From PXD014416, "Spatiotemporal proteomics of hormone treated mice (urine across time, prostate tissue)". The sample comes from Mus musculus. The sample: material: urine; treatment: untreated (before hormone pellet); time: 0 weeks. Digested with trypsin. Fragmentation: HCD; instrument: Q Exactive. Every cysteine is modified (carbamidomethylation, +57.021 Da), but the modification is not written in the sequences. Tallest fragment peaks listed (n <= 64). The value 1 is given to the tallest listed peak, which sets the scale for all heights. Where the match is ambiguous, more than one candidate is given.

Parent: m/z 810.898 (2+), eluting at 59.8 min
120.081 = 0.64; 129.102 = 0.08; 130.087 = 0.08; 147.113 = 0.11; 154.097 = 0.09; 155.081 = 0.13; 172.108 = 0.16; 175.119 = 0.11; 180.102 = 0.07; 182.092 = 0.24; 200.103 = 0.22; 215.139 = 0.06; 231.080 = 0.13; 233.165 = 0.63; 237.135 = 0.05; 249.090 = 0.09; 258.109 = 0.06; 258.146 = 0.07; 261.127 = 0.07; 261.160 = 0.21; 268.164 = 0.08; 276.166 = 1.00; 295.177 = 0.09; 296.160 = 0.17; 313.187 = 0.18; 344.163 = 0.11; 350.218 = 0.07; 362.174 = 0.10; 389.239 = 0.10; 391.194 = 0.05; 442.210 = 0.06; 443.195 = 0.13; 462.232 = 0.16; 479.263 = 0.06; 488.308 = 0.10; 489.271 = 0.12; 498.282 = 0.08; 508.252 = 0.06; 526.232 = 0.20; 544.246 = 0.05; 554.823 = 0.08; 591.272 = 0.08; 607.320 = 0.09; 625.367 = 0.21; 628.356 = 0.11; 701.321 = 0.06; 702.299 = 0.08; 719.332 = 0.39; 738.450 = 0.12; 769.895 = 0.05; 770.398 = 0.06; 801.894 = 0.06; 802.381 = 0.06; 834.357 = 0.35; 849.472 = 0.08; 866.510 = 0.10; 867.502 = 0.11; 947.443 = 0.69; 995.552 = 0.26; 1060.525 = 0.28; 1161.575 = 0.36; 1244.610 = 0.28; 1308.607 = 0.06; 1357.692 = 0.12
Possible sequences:
  QAIM[Oxidation]TILDQEADTR (high)
Mods: oxidation on M4
Monoisotopic mass: 1619.7825 Da
Matched intensity: 59%
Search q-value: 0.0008
Peaks accounted for:
  172.108 a2+
  175.119 y1+
  182.092 b2-H2O+
  200.103 b2+
  215.139 int TI
  231.080 int M[Oxidation]T-H2O
  249.090 int M[Oxidation]T
  258.109 int QE
  261.127 int IM[Oxidation]
  276.166 y2+
  295.177 b3-H2O+
  296.160 b3-NH3+
  313.187 b3+
  344.163 int IM[Oxidation]T-H2O
  362.174 int IM[Oxidation]T
  391.194 y3+
  442.210 b4-H2O+
  443.195 b4-NH3+
  462.232 y4+
  544.246 b5-NH3+
  591.272 y5+
  701.321 y6-H2O+
  702.299 y6-NH3+
  719.332 y6+
  801.894 precursor-H2O++
  802.381 precursor-NH3++
  834.357 y7+
  947.443 y8+
  1060.525 y9+
  1161.575 y10+
  1244.610 y11-CH4SO+
  1308.607 y11+
  1357.692 y12-CH4SO+